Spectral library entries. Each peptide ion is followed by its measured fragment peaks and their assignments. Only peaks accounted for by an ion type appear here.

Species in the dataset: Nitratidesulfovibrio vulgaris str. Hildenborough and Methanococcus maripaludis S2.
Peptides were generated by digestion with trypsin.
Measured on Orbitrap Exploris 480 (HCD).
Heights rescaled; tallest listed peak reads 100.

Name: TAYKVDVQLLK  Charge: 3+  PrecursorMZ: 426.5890
101.071; 18 <imm. Q> / 129.102; 100 <y1-H2O> / 130.087; 12 <y1-NH3> / 136.076; 22 <imm. Y> / 145.097; 79 <a2> /
147.113; 24 <y1> / 155.082; 3 <b2-H2O> / 173.092; 25 <b2> / 207.113; 12 <internal AY-CO> / 235.108; 28 <internal AY> /
260.198; 11 <y2> / 292.166; 17 <internal YK> / 343.162; 4 <internal DVQ> / 373.282; 12 <y3> / 391.236; 6 <internal YKV> /
456.244; 8 <internal DVQL> / 462.274; 5 <internal AYKV> / 463.290; 9 <y8-NH3++> / 471.804; 31 <y8++> / 484.313; 8 <y4-NH3> /
501.340; 10 <y4> / 506.263; 6 <internal YKVD> / 553.336; 27 <y9++> / 588.854; 18 <y10++> / 600.411; 14 <y5> /
678.347; 9 <b6> / 715.435; 35 <y6> / 777.418; 3 <b7> / 797.484; 4 <y7-NH3> / 814.506; 73 <y7> /
942.599; 14 <y8>
ID confidence: 0.99

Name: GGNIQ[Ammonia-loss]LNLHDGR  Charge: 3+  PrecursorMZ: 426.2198
110.071; 28 <imm. H> / 115.050; 39 <b2> / 175.119; 8 <y1> / 200.140; 18 <internal NI-CO> / 212.067; 10 <b3-NH3> /
228.135; 56 <internal NI> / 232.141; 63 <y2> / 242.617; 36 <y4++> / 251.151; 6 <internal LH> / 285.156; 16 <internal GNI> /
325.150; 7 <b4-NH3> / 339.165; 34 <internal NIQ[Ammonia-loss]> / 342.177; 29 <b4> / 347.168; 54 <y3> / 356.181; 45 <y6++> /
396.190; 8 <internal GNIQ[Ammonia-loss]> / 404.210; 16 <y7-NH3++> / 412.723; 100 <y7++> / 453.209; 9 <b5> / 459.727; 11 <y8-NH3++> /
468.240; 86 <y8++> / 484.227; 94 <y4> / 573.290; 12 <y10-NH3++> / 581.801; 9 <y10++> / 597.311; 52 <y5> /
694.323; 7 <y6-NH3> / 711.355; 55 <y6> / 824.440; 25 <y7> / 935.477; 14 <y8>
ID confidence: 0.85

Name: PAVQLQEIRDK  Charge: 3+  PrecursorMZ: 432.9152
101.071; 42 <imm. Q> / 102.055; 15 <imm. E> / 129.102; 95 <y1-H2O> / 130.087; 23 <y1-NH3> / 141.102; 56 <a2> /
143.118; 29 <internal AV-CO> / 147.113; 36 <y1> / 169.097; 63 <b2> / 171.113; 17 <internal AV> / 228.134; 21 <internal VQ> /
266.167; 13 <y4++> / 268.166; 29 <b3> / 299.172; 20 <internal AVQ> / 386.204; 15 <y6-NH3++> / 396.225; 84 <b4> /
418.242; 20 <y3> / 427.243; 15 <parent-NH3+++> / 451.256; 13 <y7++> / 506.284; 24 <y8-H2O++> / 506.777; 49 <y8-NH3++> /
509.309; 23 <b5> / 515.288; 28 <y8++> / 531.329; 47 <y4> / 564.826; 38 <y9++> / 600.342; 50 <y10++> /
642.357; 16 <y5-H2O> / 643.339; 12 <y5-NH3> / 660.368; 100 <y5> / 771.402; 37 <y6-NH3> / 788.428; 70 <y6> /
901.513; 51 <y7> / 1012.550; 10 <y8-NH3> / 1029.571; 16 <y8>
ID confidence: 0.99

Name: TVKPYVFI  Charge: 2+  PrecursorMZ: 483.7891
120.081; 100 <imm. F> / 132.102; 29 <y1> / 173.129; 28 <a2> / 201.123; 8 <b2> / 226.155; 2 <internal KP> /
261.124; 10 <internal PY> / 279.171; 32 <y2> / 329.219; 2 <b3> / 360.193; 23 <internal PYV> / 389.219; 4 <internal KPY> /
488.288; 29 <internal VKPY> / 507.259; 7 <internal PYVF> / 589.336; 10 <b5> / 638.356; 2 <y5> / 670.398; 3 <b6-H2O> /
688.405; 41 <b6> / 749.429; 2 <y6-NH3> / 766.450; 14 <y6> / 835.470; 9 <b7>
ID confidence: 0.95

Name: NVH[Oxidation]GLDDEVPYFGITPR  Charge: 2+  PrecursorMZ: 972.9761
120.081; 2 <imm. F> / 136.076; 2 <imm. Y> / 175.119; 2 <y1> / 186.124; 8 <a2> / 214.119; 6 <b2> /
272.173; 7 <y2> / 367.173; 5 <b3> / 373.221; 10 <y3> / 424.194; 5 <b4> / 509.286; 6 <a5> /
520.254; 2 <b5-NH3> / 537.280; 5 <b5> / 543.327; 14 <y5> / 635.281; 3 <b6-NH3> / 652.307; 6 <b6> /
690.395; 7 <y6> / 749.319; 2 <b7-H2O> / 750.311; 2 <b7-NH3> / 767.333; 4 <b7> / 853.463; 4 <y7> /
878.364; 4 <b8-H2O> / 879.356; 4 <b8-NH3> / 896.375; 8 <b8> / 933.485; 2 <y8-NH3> / 950.512; 100 <y8> /
967.456; 3 <a9> / 977.432; 3 <b9-H2O> / 978.422; 4 <b9-NH3> / 995.440; 7 <b9> / 1049.582; 13 <y9> /
1178.624; 8 <y10> / 1293.649; 10 <y11> / 1408.680; 11 <y12> / 1521.766; 2 <y13> / 1578.794; 4 <y14> /
1714.806; 3 <y15-NH3> / 1731.834; 2 <y15>
ID confidence: 0.90